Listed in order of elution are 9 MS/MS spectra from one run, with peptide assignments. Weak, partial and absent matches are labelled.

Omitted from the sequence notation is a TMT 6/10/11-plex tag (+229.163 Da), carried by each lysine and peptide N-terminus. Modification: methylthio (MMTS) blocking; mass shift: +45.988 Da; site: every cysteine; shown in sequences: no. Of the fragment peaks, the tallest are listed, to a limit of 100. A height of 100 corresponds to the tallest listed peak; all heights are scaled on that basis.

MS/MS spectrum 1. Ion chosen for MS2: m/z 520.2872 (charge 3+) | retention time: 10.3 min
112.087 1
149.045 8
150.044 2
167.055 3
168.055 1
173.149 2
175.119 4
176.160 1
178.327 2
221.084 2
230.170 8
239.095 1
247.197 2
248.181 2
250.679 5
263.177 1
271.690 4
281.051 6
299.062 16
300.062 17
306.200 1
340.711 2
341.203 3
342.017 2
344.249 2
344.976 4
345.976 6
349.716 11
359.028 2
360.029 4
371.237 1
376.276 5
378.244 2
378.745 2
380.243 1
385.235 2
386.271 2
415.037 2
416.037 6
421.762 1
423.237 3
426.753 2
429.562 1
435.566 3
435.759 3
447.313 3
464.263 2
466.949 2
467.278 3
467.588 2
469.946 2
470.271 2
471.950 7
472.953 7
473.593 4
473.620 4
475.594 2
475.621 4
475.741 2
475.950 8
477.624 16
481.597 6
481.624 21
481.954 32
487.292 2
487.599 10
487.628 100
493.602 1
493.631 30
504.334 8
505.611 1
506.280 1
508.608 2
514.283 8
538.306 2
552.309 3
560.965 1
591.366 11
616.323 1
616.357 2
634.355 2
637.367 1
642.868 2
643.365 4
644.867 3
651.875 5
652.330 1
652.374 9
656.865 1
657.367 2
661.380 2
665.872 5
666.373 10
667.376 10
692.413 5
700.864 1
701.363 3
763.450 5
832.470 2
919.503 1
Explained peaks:
376.28 → y1 +K
447.31 → y2 +A
504.33 → y3 +G
591.37 → y4 +S
692.41 → y5 +T
763.45 → y6 +A
386.27 → b1 +R
271.69 → b2 2+ +R
832.47 → y7-H2O
919.50 → y8-H3PO4
538.31 → y9-H3PO4 2+
263.18 → b2-NH3 2+
306.20 → b3-H3PO4 2+
349.72 → b4-H3PO4 2+
385.24 → b5-H3PO4 2+
435.76 → b6-H3PO4 2+
475.74 → b6-H2O 2+
487.63 → parent-H3PO4 3+
514.28 → parent-H2O 3+
112.09 → imm. R-NH3
230.17 → tag ion
Match: RRS[Phospho]SATSGAK - 0.70; or RRSS[Phospho]ATSGAK - 0.25
Taxon: Mus musculus; Observed mass: 1557.840 Da

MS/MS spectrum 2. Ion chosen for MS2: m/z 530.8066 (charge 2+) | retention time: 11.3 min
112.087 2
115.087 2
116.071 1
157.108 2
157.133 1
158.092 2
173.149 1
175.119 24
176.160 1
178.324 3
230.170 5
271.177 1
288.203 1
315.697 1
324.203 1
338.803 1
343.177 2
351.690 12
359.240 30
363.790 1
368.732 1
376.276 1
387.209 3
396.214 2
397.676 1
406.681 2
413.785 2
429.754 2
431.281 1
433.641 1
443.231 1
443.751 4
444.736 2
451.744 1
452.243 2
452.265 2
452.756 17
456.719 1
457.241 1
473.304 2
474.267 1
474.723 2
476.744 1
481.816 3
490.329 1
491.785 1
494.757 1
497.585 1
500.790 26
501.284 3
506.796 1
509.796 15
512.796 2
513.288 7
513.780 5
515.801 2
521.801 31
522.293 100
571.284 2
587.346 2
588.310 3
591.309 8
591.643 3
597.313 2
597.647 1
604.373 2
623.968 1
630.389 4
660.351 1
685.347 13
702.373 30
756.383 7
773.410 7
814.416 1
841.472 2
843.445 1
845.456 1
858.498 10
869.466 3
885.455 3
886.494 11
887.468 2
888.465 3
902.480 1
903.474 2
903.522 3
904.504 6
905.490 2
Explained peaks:
175.12 → y1 +R
288.20 → y2 +I
359.24 → y3 +A
474.27 → y4 +D
588.31 → y5 +N
473.30 → b2 +SR
587.35 → b3 +N
702.37 → b4 +D
351.69 → b4 2+
773.41 → b5 +A
387.21 → b5 2+
886.49 → b6 +I
443.75 → b6 2+
157.11 → y1-H2O
158.09 → y1-NH3
271.18 → y2-NH3
457.24 → y4-NH3
571.28 → y5-NH3
685.35 → b4-NH3
343.18 → b4-NH3 2+
756.38 → b5-NH3
869.47 → b6-NH3
858.50 → a6
521.80 → parent-H2O 2+
522.29 → parent-NH3 2+
112.09 → imm. R-NH3
230.17 → tag ion
Match: SRNDAIR - 0.45; or SRNDALR - 0.45
Observed mass: 1059.599 Da

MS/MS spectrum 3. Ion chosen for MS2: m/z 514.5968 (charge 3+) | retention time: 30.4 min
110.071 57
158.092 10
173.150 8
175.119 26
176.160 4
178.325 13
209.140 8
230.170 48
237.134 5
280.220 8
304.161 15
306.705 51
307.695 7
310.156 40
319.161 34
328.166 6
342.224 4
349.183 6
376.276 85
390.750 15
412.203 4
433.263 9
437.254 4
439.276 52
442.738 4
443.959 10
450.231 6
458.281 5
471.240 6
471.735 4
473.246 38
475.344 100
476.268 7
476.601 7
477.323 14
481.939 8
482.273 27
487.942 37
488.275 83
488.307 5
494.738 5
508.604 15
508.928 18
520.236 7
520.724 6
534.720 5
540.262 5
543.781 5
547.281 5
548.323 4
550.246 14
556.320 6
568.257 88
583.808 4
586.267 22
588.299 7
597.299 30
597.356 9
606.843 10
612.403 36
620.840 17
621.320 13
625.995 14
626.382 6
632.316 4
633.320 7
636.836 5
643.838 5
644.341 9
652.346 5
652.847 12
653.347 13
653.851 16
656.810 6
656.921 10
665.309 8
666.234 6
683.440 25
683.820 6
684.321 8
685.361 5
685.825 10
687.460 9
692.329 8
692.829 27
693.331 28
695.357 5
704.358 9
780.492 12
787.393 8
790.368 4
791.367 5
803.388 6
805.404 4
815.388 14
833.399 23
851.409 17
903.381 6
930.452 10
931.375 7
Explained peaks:
175.12 → y1 +R
349.18 → y3 +SS
450.23 → y4 +T
597.30 → y5 +F
473.25 → b3 2+ +KY[Phospho]D
158.09 → y1-NH3
588.30 → b5-H2O 2+
481.94 → parent-H3PO4 3+
230.17 → tag ion
Match: KY[Phospho]DFTSSR - 0.90
Mods: phosphorylation on Y2; Chemical formula: C60[13C]8H107N14[15N]2O22P; Monoisotopic mass: 1540.7693 Da; Precursor error: -0.4 ppm; Intensity explained: 11%; Bonds covered: 4 of 7; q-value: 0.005; Taxon: Mus musculus; Observed mass: 1540.769 Da
Probably mixed in: IDRPEAISEER [z=3] - y2 304.16, b2 458.28, y4 520.24, y5 633.32, y6 704.36, y7 833.40, y8 930.45

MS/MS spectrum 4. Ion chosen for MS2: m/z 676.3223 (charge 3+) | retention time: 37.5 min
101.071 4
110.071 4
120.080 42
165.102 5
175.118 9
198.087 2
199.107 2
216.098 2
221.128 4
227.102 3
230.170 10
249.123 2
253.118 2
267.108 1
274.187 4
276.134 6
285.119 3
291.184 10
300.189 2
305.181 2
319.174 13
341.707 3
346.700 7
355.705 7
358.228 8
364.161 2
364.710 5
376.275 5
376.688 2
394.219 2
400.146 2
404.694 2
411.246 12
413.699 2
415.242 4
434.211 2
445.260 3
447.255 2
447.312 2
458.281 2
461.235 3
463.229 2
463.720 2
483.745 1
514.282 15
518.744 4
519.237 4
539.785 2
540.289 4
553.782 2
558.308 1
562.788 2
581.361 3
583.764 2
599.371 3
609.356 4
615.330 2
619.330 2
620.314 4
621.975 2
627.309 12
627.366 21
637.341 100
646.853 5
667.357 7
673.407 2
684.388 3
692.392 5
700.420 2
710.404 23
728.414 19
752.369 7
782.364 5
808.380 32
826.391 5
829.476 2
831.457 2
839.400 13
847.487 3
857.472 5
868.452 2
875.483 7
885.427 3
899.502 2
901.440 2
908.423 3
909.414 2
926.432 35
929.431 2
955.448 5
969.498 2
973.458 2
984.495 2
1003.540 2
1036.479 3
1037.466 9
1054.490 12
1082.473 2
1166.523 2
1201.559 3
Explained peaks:
175.12 → y1 +R
274.19 → y2 +V
411.25 → y3 +H
540.29 → y4 +E
637.34 → y5 +P
319.17 → y5 2+
752.37 → y6 +D
376.69 → y6 2+
839.40 → y7 +S
926.43 → y8 +S
463.72 → y8 2+
1054.49 → y9 +Q
1201.56 → y10 +F
358.23 → b1 +Q
445.26 → b2 +S
826.39 → b5 +S[Phospho]LT
973.46 → b6 +F
394.22 → y3-NH3
619.33 → y5-H2O
620.31 → y5-NH3
908.42 → y8-H2O
909.41 → y8-NH3
1036.48 → y9-H2O
1037.47 → y9-NH3
518.74 → y9-H2O 2+
519.24 → y9-NH3 2+
514.28 → b3-H3PO4
627.37 → b4-H3PO4
728.41 → b5-H3PO4
808.38 → b5-H2O
875.48 → b6-H3PO4
955.45 → b6-H2O
1003.54 → b7-H3PO4
198.09 → internal QS-H2O
199.11 → internal PE-CO
216.10 → internal QS
221.13 → internal TF-CO
227.10 → internal PE
249.12 → internal TF
267.11 → internal EH
276.13 → internal FQ
364.16 → internal PEH
463.23 → internal PEHV
101.07 → imm. Q
110.07 → imm. H
120.08 → imm. F
230.17 → tag ion
Match: QSS[Phospho]LTFQSSDPEHVR - 0.98
Mods: phosphorylation on S3; Chemical formula: C80[13C]4H133N23[15N]O32P; Monoisotopic mass: 2025.9360 Da; Precursor error: +4.5 ppm; Intensity explained: 71%; Bonds covered: 12 of 14; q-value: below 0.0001; Taxon: Mus musculus; Observed mass: 2025.945 Da

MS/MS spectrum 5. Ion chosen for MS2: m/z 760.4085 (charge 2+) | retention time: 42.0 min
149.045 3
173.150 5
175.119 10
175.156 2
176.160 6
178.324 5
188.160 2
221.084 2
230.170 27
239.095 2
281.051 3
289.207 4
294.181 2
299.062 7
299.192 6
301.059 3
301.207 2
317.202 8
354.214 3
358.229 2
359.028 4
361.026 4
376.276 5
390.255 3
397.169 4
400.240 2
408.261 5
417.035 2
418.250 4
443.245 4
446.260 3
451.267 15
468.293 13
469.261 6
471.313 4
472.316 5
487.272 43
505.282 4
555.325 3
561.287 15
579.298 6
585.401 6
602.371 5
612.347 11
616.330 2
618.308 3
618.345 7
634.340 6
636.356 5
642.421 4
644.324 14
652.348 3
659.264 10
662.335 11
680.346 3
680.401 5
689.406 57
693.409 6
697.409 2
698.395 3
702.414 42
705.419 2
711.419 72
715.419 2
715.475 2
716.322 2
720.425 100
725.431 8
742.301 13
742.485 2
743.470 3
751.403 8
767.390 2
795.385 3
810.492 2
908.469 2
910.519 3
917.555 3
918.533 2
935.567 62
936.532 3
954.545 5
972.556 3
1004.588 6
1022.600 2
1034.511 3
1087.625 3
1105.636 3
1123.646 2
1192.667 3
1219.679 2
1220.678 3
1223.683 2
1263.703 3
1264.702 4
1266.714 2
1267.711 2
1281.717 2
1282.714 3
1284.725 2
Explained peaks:
175.12 → y1 +R
468.29 → y4 +PPV
555.33 → y5 +S
612.35 → y6 +G
725.43 → y7 +I
935.57 → y9 +PI
317.20 → b1 +S
418.25 → b2 +T
795.39 → b5 +S[Phospho]PI
908.47 → b6 +I
354.21 → y3-NH3
451.27 → y4-NH3
917.56 → y9-H2O
918.53 → y9-NH3
1004.59 → y10-H3PO4
1105.64 → y11-H3PO4
400.24 → b2-H2O
487.27 → b3-H3PO4
697.41 → b5-H3PO4
810.49 → b6-H3PO4
954.55 → b8-H3PO4
1034.51 → b8-H2O
289.21 → a1
390.26 → a2
767.39 → a5
711.42 → parent-H3PO4 2+
751.40 → parent-H2O 2+
294.18 → internal PPV
230.17 → tag ion
Match: STS[Phospho]PIIGSPPVR - 0.95
Mods: phosphorylation on S3; Chemical formula: C61[13C]4H112N16[15N]O22P; Monoisotopic mass: 1518.8010 Da; Precursor error: +1.0 ppm; Intensity explained: 41%; Bonds covered: 8 of 11; Taxon: Mus musculus; Observed mass: 1518.802 Da

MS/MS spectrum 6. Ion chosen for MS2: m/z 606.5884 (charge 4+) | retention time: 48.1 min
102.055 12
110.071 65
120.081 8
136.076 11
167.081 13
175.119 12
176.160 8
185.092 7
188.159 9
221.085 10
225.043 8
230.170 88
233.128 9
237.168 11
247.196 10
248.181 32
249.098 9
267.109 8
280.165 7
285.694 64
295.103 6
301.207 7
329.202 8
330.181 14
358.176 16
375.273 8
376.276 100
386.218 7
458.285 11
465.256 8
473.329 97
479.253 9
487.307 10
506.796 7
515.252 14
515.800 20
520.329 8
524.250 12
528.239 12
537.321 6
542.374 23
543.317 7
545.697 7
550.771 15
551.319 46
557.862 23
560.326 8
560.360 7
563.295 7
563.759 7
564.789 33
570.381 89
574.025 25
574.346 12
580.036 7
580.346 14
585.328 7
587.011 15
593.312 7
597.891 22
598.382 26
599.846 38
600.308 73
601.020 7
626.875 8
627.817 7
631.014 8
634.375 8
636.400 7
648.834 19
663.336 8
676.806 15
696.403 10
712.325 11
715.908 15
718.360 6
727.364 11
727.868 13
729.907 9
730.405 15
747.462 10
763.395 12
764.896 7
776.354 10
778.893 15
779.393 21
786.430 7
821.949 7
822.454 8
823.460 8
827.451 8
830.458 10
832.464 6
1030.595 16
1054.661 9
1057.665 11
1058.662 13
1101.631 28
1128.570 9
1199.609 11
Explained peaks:
376.28 → y1 +K
473.33 → y2 +P
237.17 → y2 2+
570.38 → y3 +P
285.69 → y3 2+
1128.57 → b6
564.79 → b6 2+
1199.61 → b7 +A
600.31 → b7 2+
648.83 → b8 2+ +P
778.89 → b10 2+ +PY
458.29 → b5-H3PO4 2+
1101.63 → b7-H3PO4
551.32 → b7-H3PO4 2+
599.85 → b8-H3PO4 2+
729.91 → b10-H3PO4 2+
821.95 → b12-H3PO4 2+
167.08 → internal PS-H2O
185.09 → internal PS
358.18 → internal PPY
136.08 → imm. Y
230.17 → tag ion
730.41 → b10-H3PO4 2+ isotope
779.39 → b10 2+ isotope
822.45 → b12-H3PO4 2+ isotope
Match: KSAS[Phospho]TDAPPYPSIPPK - 0.60; or KS[Phospho]ASTDAPPYPSIPPK - 0.20; or KSAST[Phospho]DAPPYPSIPPK - 0.15
Taxon: Mus musculus; Observed mass: 2422.324 Da

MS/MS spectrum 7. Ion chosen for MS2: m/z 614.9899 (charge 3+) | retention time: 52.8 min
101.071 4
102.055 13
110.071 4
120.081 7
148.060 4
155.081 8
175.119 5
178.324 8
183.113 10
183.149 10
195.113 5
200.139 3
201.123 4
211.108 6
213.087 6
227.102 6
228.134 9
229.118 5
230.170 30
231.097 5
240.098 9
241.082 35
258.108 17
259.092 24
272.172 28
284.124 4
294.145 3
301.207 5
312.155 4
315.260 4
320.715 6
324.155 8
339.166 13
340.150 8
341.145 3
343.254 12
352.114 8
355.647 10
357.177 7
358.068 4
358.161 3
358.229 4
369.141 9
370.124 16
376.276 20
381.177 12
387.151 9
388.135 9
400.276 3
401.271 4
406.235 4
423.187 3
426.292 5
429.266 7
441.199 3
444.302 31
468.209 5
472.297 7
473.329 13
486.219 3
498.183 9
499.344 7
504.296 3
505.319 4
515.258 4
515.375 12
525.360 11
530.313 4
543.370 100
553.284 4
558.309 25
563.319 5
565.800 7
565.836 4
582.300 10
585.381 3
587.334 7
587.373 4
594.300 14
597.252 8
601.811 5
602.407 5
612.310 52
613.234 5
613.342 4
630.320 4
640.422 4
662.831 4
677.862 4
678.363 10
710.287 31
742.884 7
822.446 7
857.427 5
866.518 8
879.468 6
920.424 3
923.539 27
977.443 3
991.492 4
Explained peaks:
175.12 → y1 +R
272.17 → y2 +P
613.23 → y5 +SSS[Phospho]
710.29 → y6 +P
355.65 → y6 2+
920.42 → y8 +PL
977.44 → y9 +G
343.25 → b1 +I
444.30 → b2 +T
543.37 → b3 +V
640.42 → b4 +P
866.52 → b6 +PE
923.54 → b7 +G
515.26 → y5-H3PO4
612.31 → y6-H3PO4
822.45 → y8-H3PO4
879.47 → y9-H3PO4
553.28 → y11-H3PO4 2+
601.81 → y12-H3PO4 2+
426.29 → b2-H2O
525.36 → b3-H2O
315.26 → a1
515.38 → a3
284.12 → internal PEG
324.16 → internal PPE
381.18 → internal PPEG
102.06 → imm. E
230.17 → tag ion
Match: ITVPPEGPLPSSS[Phospho]PR - 0.75; or ITVPPEGPLPSS[Phospho]SPR - 0.10; or ITVPPEGPLPS[Phospho]SSPR - 0.10
Taxon: Mus musculus; Observed mass: 1841.948 Da

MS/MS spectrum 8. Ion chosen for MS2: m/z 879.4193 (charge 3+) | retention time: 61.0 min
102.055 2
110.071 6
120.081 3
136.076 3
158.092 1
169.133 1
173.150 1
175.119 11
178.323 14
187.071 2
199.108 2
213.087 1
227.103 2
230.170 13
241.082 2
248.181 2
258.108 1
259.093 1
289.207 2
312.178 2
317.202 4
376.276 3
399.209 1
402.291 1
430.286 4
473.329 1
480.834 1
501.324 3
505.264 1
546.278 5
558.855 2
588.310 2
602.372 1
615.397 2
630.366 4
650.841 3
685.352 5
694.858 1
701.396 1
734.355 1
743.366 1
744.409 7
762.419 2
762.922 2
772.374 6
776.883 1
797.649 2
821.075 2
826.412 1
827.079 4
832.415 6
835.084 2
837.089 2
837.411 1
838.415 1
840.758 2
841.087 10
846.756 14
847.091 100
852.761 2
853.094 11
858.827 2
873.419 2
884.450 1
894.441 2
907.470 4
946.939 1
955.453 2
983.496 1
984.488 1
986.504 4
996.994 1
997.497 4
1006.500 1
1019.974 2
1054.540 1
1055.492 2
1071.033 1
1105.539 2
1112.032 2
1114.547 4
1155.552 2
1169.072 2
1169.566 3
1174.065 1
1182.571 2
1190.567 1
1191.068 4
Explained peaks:
175.12 → y1 +R
312.18 → y2 +H
399.21 → y3 +S
546.28 → y4 +F
772.37 → y6 +PE
873.42 → y7 +T
986.50 → y8 +L
650.84 → y11 2+ +TGR
317.20 → b1 +S
430.29 → b2 +L
501.32 → b3 +A
630.37 → b4 +E
744.41 → b5 +N
907.47 → b6 +Y
1054.54 → b7 +F
1169.57 → b8 +D
158.09 → y1-NH3
685.35 → y12-H3PO4 2+
776.88 → b12-H3PO4 2+
996.99 → b16-H3PO4 2+
1182.57 → b19-H3PO4 2+
289.21 → a1
402.29 → a2
473.33 → a3
602.37 → a4
846.76 → parent-H3PO4 3+
102.06 → imm. E
110.07 → imm. H
120.08 → imm. F
136.08 → imm. Y
230.17 → tag ion
Match: SLAENYFDS[Phospho]TGRLTPEFSHR - 0.95; or SLAENYFDST[Phospho]GRLTPEFSHR - 0.05
Mods: phosphorylation on S9; Chemical formula: C110[13C]4H172N30[15N]O39P; Monoisotopic mass: 2635.2271 Da; Precursor error: +3.4 ppm; Intensity explained: 35%; Bonds covered: 16 of 19; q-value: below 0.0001; Taxon: Mus musculus; Observed mass: 2635.236 Da

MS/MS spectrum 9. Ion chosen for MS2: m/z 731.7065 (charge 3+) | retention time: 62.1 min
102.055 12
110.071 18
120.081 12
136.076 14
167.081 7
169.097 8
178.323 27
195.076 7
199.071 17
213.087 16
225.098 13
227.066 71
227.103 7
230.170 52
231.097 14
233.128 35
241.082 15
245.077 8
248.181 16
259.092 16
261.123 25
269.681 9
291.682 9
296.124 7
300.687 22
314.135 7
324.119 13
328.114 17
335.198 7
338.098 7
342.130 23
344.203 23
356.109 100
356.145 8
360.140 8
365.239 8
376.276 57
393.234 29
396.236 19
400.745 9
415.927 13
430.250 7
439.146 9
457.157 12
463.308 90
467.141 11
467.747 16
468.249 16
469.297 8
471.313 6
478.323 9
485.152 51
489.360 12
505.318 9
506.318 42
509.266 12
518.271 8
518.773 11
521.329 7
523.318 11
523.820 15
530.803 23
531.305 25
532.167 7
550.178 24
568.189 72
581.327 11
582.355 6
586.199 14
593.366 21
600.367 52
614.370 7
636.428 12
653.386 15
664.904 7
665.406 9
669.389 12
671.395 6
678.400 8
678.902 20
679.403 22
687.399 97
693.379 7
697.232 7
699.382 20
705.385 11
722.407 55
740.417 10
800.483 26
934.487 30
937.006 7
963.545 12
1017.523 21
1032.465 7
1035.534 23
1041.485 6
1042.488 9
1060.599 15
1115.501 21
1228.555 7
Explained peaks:
376.28 → y1 +K
463.31 → y2 +S
600.37 → y3 +H
300.69 → y3 2+
687.40 → y4 +S
344.20 → y4 2+
800.48 → y5 +I
400.75 → y5 2+
963.55 → y6 +Y
1060.60 → y7 +P
530.80 → y7 2+
581.33 → y8 2+ +T
393.23 → b1 +Y
506.32 → b2 +I
653.39 → b3 +F
1032.47 → b6 +S[Phospho]PD
582.36 → y3-H2O
291.68 → y3-H2O 2+
669.39 → y4-H2O
335.20 → y4-H2O 2+
722.41 → b4-H3PO4
934.49 → b6-H3PO4
1035.53 → b7-H3PO4
1115.50 → b7-H2O
365.24 → a1
478.32 → a2
296.12 → internal PDT-H2O
314.14 → internal PDT
110.07 → imm. H
120.08 → imm. F
136.08 → imm. Y
230.17 → tag ion
531.31 → y7 2+ isotope
Match: YIFS[Phospho]PDTPYISHSK - 0.99
Mods: phosphorylation on S4; Chemical formula: C94[13C]8H152N19[15N]2O30P; Monoisotopic mass: 2192.0961 Da; Precursor error: +0.7 ppm; Intensity explained: 44%; Bonds covered: 11 of 13; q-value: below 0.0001; Taxon: Mus musculus; Observed mass: 2192.098 Da

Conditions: Species sampled: Mus musculus. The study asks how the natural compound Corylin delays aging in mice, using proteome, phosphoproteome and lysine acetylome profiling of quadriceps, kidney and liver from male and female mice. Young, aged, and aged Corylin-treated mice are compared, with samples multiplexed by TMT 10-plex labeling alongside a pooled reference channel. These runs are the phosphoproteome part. Tissue proteins extracted, trypsin digested, TMT 10-plex labeled and pooled; acetyl-lysine immunoaffinity enrichment, then TiO2 phosphopeptide enrichment of flow-through; 2D nanoLC-MS/MS on Dionex UltiMate 3000 with Orbitrap Fusion Lumos, MS2 quantification. Digestion was done with trypsin. Instrument of acquisition: Orbitrap Fusion Lumos.